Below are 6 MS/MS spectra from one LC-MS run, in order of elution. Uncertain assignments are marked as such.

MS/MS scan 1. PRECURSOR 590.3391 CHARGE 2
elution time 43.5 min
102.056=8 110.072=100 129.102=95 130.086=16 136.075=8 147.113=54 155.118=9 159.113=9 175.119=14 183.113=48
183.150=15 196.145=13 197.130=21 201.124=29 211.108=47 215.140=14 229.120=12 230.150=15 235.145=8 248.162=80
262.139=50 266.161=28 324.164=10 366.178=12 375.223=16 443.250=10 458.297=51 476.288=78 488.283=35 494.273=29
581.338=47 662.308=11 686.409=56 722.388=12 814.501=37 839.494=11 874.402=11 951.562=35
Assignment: (ac)-SVHKVEPITK, 90%
Modifications: acetylation on the N-terminus | Elemental formula: C53H90N14O16 | Source protein: Proteasome subunit alpha type-2 (PSMA2, P25787) | Position in protein: 61-70 | Measured neutral mass: 1178.664 Da | Order not shown by the fragments: S1-V2, V5-E6, P7-I8
Interpreted peaks: 147.113 y1 | 248.162 y2 | 458.297 y4 | 686.409 y6 | 814.501 y7 | 951.562 y8 | 476.288 y8(2+) | 229.120 b2 | 366.178 b3 | 494.273 b4 | 722.388 b6 | 129.102 y1-H2O | 130.086 y1-NH3 | 230.150 y2-H2O | 211.108 b2-H2O | 102.056 a1 | 201.124 a2 | 581.338 p-H2O(2+) | 197.130 IT-H2O internal | 215.140 IT internal | 266.161 HK internal | 110.072 Imm-H

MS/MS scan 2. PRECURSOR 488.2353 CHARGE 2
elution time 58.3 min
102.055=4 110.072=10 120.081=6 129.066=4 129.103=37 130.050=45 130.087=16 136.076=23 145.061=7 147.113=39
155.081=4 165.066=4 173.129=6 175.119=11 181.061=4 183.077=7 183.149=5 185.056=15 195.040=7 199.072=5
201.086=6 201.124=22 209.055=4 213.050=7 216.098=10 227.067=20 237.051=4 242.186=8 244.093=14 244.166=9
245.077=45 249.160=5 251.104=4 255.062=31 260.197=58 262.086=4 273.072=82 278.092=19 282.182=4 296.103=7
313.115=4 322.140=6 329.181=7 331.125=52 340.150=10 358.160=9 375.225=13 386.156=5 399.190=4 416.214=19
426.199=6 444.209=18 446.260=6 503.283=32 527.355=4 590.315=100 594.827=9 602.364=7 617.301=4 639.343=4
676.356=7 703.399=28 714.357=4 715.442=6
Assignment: (ac)-DDLSGADIK, 85%; or other, 15%
Modifications: acetylation on the N-terminus | Elemental formula: C40H66N10O18 | Source protein: 26S proteasome regulatory subunit 4 (PSMC1, P62191) | Position in protein: 388-396 | Measured neutral mass: 974.456 Da | Order not shown by the fragments: D1-D2
Interpreted peaks: 147.113 y1 | 260.197 y2 | 375.225 y3 | 446.260 y4 | 503.283 y5 | 590.315 y6 | 703.399 y7 | 273.072 b2 | 386.156 b3 | 129.103 y1-H2O | 130.087 y1-NH3 | 242.186 y2-H2O | 255.062 b2-H2O | 130.050 a1 | 245.077 a2 | 358.160 a3 | 129.066 GA internal | 145.061 SG internal | 173.129 LS-CO internal | 201.124 LS internal | 216.098 SGA internal | 244.093 GAD internal | 329.181 LSGA internal | 331.125 SGAD internal

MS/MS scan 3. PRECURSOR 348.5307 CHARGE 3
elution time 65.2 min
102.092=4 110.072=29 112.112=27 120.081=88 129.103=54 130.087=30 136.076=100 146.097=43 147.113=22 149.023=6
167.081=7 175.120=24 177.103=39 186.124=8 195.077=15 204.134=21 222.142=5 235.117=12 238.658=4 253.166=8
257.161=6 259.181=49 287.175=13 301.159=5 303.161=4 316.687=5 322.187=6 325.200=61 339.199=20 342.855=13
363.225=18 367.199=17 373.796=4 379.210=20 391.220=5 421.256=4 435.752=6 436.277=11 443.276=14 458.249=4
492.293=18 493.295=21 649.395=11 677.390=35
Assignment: (+26)-FLRPHYGK, 85%; or other, 15%
Modifications: an acetaldehyde adduct on the N-terminus | Source protein: 26S proteasome non-ATPase regulatory subunit 2 (PSMD2, Q13200) | Position in protein: 98-105 | Measured neutral mass: 1042.570 Da | Order not shown by the fragments: P4-H5
Interpreted peaks: 147.113 y1 | 204.134 y2 | 367.199 y3 | 301.159 y5(2+) | 379.210 y6(2+) | 435.752 y7(2+) | 287.175 b2 | 443.276 b3 | 222.142 b3(2+) | 677.390 b5 | 339.199 b5(2+) | 129.103 y1-H2O | 130.087 y1-NH3 | 186.124 y2-H2O | 146.097 a1 | 259.181 a2 | 649.395 a5 | 342.855 p-NH3(3+) | 235.117 PH internal | 391.220 RPH internal | 110.072 Imm-H | 120.081 Imm-F | 136.076 Imm-Y

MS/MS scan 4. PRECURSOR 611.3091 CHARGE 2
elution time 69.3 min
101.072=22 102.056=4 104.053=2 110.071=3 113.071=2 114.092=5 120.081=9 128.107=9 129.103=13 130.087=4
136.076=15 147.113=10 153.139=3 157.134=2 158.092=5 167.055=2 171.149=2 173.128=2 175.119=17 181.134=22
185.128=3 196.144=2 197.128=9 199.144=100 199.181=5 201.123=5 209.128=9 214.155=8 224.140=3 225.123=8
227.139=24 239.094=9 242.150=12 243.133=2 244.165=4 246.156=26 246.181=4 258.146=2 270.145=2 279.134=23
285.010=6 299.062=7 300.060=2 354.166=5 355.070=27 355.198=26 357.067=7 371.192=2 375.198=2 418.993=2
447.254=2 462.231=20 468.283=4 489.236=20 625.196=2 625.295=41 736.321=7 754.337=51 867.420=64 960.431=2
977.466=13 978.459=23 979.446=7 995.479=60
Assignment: (ac)-AIQLEYSEAR, 80%; or other, 20%
Measured neutral mass: 1220.604 Da
Interpreted peaks: 175.119 y1 | 246.156 y2 | 375.198 y3 | 462.231 y4 | 625.295 y5 | 754.337 y6 | 867.420 y7 | 995.479 y8 | 227.139 b2 | 355.198 b3 | 468.283 b4 | 158.092 y1-NH3 | 736.321 y6-H2O | 977.466 y8-H2O | 978.459 y8-NH3 | 489.236 y8-H2O(2+) | 209.128 b2-H2O | 199.144 a2 | 214.155 IQ-CO internal | 225.123 LE-H2O internal | 242.150 IQ internal | 243.133 LE internal | 371.192 QLE internal | 101.072 Imm-Q | 102.056 Imm-E | 136.076 Imm-Y

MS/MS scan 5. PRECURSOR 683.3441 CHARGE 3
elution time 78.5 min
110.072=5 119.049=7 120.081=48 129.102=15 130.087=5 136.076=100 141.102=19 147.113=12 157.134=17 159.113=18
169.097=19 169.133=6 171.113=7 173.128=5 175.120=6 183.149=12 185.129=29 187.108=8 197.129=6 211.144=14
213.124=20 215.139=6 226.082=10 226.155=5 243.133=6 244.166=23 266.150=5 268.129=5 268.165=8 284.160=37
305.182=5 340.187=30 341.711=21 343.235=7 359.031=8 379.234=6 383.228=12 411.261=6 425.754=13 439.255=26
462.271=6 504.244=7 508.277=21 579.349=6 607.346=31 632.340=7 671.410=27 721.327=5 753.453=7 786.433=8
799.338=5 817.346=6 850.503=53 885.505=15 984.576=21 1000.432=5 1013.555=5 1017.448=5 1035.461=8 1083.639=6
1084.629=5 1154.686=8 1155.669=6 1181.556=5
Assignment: (ac)-SNC(cam)KPSTFAYPAPLEVPK, 40%; or other, 60%
Measured neutral mass: 2047.010 Da
Interpreted peaks: 147.113 y1 | 244.166 y2 | 343.235 y3 | 341.711 y6(2+) | 753.453 y7 | 850.503 y8 | 425.754 y8(2+) | 1013.555 y9 | 817.346 b7 | 1035.461 b9 | 129.102 y1-H2O | 130.087 y1-NH3 | 226.155 y2-H2O | 226.082 b2-H2O | 799.338 b7-H2O | 1017.448 b9-H2O | 141.102 PA-CO internal | 169.097 PA internal | 169.133 VP-CO internal | 183.149 PL-CO internal | 197.129 VP internal | 211.144 PL internal | 215.139 LE-CO internal | 243.133 LE internal | 266.150 PAP internal | 340.187 PLE internal | 379.234 PAPL internal | 439.255 PLEV internal | 504.244 PSTFA internal | 508.277 PAPLE internal | 607.346 PAPLEV internal | 120.081 Imm-F | 136.076 Imm-Y

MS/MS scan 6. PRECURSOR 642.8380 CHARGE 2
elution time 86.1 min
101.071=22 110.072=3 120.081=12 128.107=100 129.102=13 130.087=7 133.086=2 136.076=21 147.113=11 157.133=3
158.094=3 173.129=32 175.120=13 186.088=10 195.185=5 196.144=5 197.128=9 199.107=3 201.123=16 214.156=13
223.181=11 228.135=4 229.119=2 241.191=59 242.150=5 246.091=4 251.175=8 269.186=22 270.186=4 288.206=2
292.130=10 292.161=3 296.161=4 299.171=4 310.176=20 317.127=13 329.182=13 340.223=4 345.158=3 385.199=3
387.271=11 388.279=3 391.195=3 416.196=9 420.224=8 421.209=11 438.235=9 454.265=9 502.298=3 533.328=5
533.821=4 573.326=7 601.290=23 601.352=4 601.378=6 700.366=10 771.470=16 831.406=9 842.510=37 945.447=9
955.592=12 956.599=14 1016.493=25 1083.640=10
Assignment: (ac)-LLANMVYQYK, 85%; or other, 15%
Modifications: acetylation on the N-terminus | Elemental formula: C60H93N13O16S | Source protein: Proteasome subunit beta type-5 (PSMB5, P28074) | Position in protein: 141-150 | Measured neutral mass: 1283.661 Da | Order not shown by the fragments: L1-L2, V6-Y7
Interpreted peaks: 147.113 y1 | 310.176 y2 | 438.235 y3 | 700.366 y5 | 831.406 y6 | 945.447 y7 | 1016.493 y8 | 269.186 b2 | 340.223 b3 | 454.265 b4 | 129.102 y1-H2O | 130.087 y1-NH3 | 420.224 y3-H2O | 421.209 y3-NH3 | 251.175 b2-H2O | 128.107 a1 | 241.191 a2 | 158.094 AN-CO internal | 186.088 AN internal | 246.091 NM internal | 292.130 YQ internal | 299.171 LAN internal | 317.127 ANM internal | 345.158 NMV internal | 391.195 VYQ internal | 416.196 ANMV internal | 101.071 Imm-Q | 136.076 Imm-Y

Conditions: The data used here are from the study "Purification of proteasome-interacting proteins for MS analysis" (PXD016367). The sample under study is from Homo sapiens. Experimental condition: strain: HCT116; material: cells; genotype: PSMD6-EGFP-3xFLAG knock-in (homozygous); treatment: formaldehyde cross-linking 0.2%; extract: anti-FLAG pull-down, FLAG peptide elution. Proteins were subjected to digestion with trypsin. Fragmentation: HCD; instrument: Q Exactive.